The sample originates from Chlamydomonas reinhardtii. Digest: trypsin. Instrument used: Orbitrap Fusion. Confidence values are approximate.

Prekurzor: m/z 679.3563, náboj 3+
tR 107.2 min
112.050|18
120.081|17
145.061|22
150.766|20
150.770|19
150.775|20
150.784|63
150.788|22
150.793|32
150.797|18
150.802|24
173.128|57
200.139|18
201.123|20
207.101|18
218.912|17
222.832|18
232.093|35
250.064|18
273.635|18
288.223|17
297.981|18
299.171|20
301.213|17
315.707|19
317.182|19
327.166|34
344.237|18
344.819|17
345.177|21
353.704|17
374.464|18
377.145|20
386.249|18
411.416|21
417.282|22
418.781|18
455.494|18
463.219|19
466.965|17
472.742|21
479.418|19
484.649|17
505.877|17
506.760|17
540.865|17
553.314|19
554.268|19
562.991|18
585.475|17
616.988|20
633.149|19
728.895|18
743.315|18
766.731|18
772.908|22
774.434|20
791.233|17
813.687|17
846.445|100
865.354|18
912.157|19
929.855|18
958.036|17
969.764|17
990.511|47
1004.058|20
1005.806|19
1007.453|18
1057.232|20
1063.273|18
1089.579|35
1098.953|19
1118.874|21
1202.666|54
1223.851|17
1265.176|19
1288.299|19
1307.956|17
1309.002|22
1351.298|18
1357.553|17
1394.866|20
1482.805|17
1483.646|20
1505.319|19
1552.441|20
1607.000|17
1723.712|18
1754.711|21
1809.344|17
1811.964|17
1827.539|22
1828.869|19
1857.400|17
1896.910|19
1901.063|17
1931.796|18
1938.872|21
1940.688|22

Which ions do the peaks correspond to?
  417.282 y4
  774.434 y7 +DLE
  990.511 y9 +TD
  1089.579 y10 +V
  1202.666 y11 +L
  772.908 y14++ +DNI
  846.445 y15++ +F
  145.061 b2 +SG
  232.093 b3 +S
  345.177 b4 +I
  327.166 b4-H2O
  317.182 a4
  120.081 imm(F)

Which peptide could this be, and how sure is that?
SGSIFDNILVTDDLEAAKK (prob. 99%)

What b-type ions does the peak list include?
b2, b3 and b4.